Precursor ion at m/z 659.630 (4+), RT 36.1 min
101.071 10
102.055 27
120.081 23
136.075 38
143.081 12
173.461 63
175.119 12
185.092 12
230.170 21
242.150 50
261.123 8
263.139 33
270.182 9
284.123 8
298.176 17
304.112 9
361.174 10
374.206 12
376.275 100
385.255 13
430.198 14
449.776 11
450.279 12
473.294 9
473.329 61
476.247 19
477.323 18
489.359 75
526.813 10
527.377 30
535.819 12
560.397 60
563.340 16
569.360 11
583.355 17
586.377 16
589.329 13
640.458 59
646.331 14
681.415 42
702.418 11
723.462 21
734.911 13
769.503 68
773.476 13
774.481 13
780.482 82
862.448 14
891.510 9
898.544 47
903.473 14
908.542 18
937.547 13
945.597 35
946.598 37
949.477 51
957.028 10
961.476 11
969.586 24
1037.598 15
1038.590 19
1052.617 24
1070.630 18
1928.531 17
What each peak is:
- y(1) +K[TMT6plex], 376.28
- y(2) +L, 489.36
- y(3) +A, 560.40
- y(4) +Y, 723.46
- y(5) +G, 780.48
- y(6) +Q, 908.54
- b(3) +[TMT6plex]-LLA, 527.38
- b(4) +L, 640.46
- b(5) +E, 769.50
- b(6) +E, 898.54
- b(7) +A, 969.59
- b(8) +T, 1070.63
- y(6)-17, 891.51
- b(8)-18, 1052.62
- internal-LQ, 242.15
- internal-STD, 304.11
- immonium Q, 101.07
- immonium E, 102.06
- immonium Y, 136.08
- tag ion, 230.17
Peptide candidates:
#1 [TMT6plex]-LLALEEATLSTDLQQGYALK[TMT6plex] (confident)
Modified residues: a TMT 6/10/11-plex tag on the N-terminus and a TMT 6/10/11-plex tag on K20; Chemical formula: C113[13C]8H201N25[15N]2O37; Calculated mass: 2634.4886 Da; Matched intensity: 49%; Cleavages seen: 12 of 19; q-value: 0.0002; From protein: E3 ubiquitin-protein ligase UBR4 (UBR4, Q5T4S7); Position in protein: 4220-4239; Organism: Homo sapiens; Neutral mass: 2634.491 Da; Stretches of unproven order: L1-A3, L9-Q14

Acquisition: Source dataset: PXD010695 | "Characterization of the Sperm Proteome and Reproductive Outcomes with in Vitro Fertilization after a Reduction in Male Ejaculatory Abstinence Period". Derived from Homo sapiens. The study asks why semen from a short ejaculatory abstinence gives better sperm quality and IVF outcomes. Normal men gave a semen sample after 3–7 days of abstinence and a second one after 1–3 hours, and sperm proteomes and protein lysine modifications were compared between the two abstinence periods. Recorded for this sample: material: sperm from semen; clinical group: normal. Proteins were digested with trypsin. The measurements used Orbitrap Fusion as the mass spectrometer and HCD for fragmentation.